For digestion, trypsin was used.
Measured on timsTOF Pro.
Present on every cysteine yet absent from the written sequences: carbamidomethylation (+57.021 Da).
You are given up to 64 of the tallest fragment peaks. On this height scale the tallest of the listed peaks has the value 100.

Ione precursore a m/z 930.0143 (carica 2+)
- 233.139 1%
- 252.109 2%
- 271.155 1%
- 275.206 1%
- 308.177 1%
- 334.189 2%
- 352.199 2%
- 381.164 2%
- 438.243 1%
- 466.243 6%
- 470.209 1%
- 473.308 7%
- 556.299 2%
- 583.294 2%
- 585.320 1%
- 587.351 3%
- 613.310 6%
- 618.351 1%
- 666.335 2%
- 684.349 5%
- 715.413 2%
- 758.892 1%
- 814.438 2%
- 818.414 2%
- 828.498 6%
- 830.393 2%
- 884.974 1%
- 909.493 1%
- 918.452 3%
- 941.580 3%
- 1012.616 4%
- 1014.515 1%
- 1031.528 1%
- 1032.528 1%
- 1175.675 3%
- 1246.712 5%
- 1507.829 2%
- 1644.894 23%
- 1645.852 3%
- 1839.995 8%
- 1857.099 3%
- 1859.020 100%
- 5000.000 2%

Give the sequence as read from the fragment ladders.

The precursor at m/z 930.0143 with charge 2+ has a neutral mass of 1858.014 Da.

Reading the y ions from the C-terminus, with water plus a proton (19.018) as the start:
y2 275.206: +256.188 = perhaps K + K
y4 473.308: +198.102 = maybe P + T; order not shown
y5 587.351: +114.043 = N
y6 715.413: +128.062 = Q
y7 828.498: +113.085 = L/I
y8 941.580: +113.082 = L/I
y9 1012.616: +71.036 = A
y10 1175.675: +163.059 = Y
y11 1246.712: +71.037 = A
y13 1507.829: +261.117 = maybe F + N; order not shown
y14 1644.894: +137.065 = H
MH+ - last y ion: 214.13 = maybe L/I + T; order not shown

Start at 1.007 (a proton) and follow the b series from the N-terminus:
b? 352.199: +351.192 = an unread stretch
b? 466.243: +114.044 = N
b? 613.310: +147.067 = F
b? 684.349: +71.039 = A
b? 918.452: +234.103 = maybe A + Y, or F + S, or H + P; order not shown
b? 1031.528: +113.076 = L/I

That gives <gap 214.13>HNFAYALLQN<gap 198.102><gap 256.188>; these steps do not settle the rest. L = Leu or Ile.

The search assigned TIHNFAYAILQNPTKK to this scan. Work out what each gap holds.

The gap of 214.13 is TI, calculated 214.132.
The gap of 198.102 is PT, calculated 198.100.
The gap of 256.188 is KK, calculated 256.190.
The peptide's calculated mass is 1858.010 Da.

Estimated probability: 0.99
Peak annotations: 275.206 [y2]; 334.189 [b3-H2O]; 352.199 [b3]; 438.243 [a4]; 466.243 [b4]; 473.308 [y4]; 585.320 [a5]; 587.351 [y5]; 613.310 [b5]; 666.335 [b6-H2O]; 684.349 [b6]; 715.413 [y6]; 814.438 [y14-NH3++]; 828.498 [y7]; 830.393 [b7-NH3]; 918.452 [b8]; 941.580 [y8]; 1012.616 [y9]; 1014.515 [b9-NH3]; 1031.528 [b9]; 1175.675 [y10]; 1246.712 [y11]; 1507.829 [y13]; 1644.894 [y14]; 1859.020 [prec]